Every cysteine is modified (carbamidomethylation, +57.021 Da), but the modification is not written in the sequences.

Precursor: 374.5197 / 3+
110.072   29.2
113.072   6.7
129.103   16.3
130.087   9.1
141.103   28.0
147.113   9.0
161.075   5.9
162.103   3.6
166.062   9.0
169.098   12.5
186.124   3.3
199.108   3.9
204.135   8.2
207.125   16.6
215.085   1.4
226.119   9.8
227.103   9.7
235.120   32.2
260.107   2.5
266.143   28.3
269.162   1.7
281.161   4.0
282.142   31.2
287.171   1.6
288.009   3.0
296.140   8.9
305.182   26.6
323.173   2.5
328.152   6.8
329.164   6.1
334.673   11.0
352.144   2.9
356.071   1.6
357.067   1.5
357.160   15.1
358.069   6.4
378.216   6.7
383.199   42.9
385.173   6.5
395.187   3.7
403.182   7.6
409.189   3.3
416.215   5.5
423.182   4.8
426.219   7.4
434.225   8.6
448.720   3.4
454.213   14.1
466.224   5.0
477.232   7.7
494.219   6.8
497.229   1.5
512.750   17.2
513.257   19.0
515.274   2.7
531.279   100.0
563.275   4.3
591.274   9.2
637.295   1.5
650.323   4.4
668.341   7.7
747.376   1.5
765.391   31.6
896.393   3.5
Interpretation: PAGMPHPETGK
Match confidence: 0.99
Calculated monoisotopic mass: 1120.5335 Da | Intensity explained: 80% | Bonds covered: 10 of 10 | Protein: Bifunctional 3'-phosphoadenosine 5'-phosphosulfate synthase 1 (PAPSS1, O43252) | Neutral mass: 1120.537 Da | Stretches of unproven order: none
Peaks accounted for:
- imm(H), 110.072
- y1-H2O, 129.103
- y1-NH3, 130.087
- a2, 141.103
- y1, 147.113
- b2, 169.098
- y2-H2O, 186.124
- internal PE-CO, 199.108
- y2, 204.135
- internal PH-CO, 207.125
- b3, 226.119
- internal PE, 227.103
- internal PH, 235.120
- internal AGM, 260.107
- y5²⁺, 266.143
- y3-H2O, 287.171
- b6²⁺, 296.140
- y3, 305.182
- internal PET, 328.152
- a4, 329.164
- y6²⁺, 334.673
- b4, 357.160
- y7²⁺, 383.199
- internal PETG, 385.173
- b8²⁺, 409.189
- y4-H2O, 416.215
- internal GMPH, 423.182
- a5, 426.219
- y4, 434.225
- y8²⁺, 448.720
- b5, 454.213
- y9²⁺, 477.232
- y10²⁺, 512.750
- y5, 531.279
- a6, 563.275
- b6, 591.274
- y6-H2O, 650.323
- y6, 668.341
- y7-H2O, 747.376
- y7, 765.391

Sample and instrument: The sample is from Homo sapiens. Which fragmentation method? HCD.